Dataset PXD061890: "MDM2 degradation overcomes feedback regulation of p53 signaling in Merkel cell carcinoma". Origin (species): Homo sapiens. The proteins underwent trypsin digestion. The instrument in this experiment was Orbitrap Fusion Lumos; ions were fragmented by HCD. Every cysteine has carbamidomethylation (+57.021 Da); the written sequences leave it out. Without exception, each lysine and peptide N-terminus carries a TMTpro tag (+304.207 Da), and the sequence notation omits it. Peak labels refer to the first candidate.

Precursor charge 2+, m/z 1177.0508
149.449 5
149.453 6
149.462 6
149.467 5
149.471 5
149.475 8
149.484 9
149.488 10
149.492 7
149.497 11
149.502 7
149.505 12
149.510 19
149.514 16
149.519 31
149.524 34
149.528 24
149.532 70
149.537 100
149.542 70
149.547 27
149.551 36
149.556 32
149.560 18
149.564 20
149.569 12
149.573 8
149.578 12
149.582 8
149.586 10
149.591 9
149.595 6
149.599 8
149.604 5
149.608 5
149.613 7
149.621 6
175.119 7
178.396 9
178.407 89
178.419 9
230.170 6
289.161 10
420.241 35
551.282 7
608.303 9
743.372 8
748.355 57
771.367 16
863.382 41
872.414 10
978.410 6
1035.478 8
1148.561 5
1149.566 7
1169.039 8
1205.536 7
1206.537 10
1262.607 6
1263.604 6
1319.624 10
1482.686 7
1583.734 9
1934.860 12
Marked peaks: 175.119 [y1 +R]; 289.161 [y3 +GG]; 748.355 [y6 +CWI]; 863.382 [y7 +D]; 978.410 [y8 +D]; 1205.536 [y10 +NI]; 420.241 [b1 +D]; 551.282 [b2 +M]; 608.303 [b3 +G]; 771.367 [b4 +Y]; 872.414 [b5 +T]; 1035.478 [b6 +Y]; 1148.561 [b7 +L]; 1262.607 [b8 +N]; 743.372 [a4]; 1149.566 [b7 M+1]; 1263.604 [b8 M+1]
Matches:
- DMGYTYLNIDDCWIGGR	99%
PTMs: only the fixed ones | Monoisotopic mass: 2352.0839 Da | Share of listed intensity explained: 22% | Backbone bonds with an ion: 13 of 16 | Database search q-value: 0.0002 | Protein: Alpha-N-acetylgalactosaminidase (NAGA, P17050) | Residues the ladder does not order: C12-I14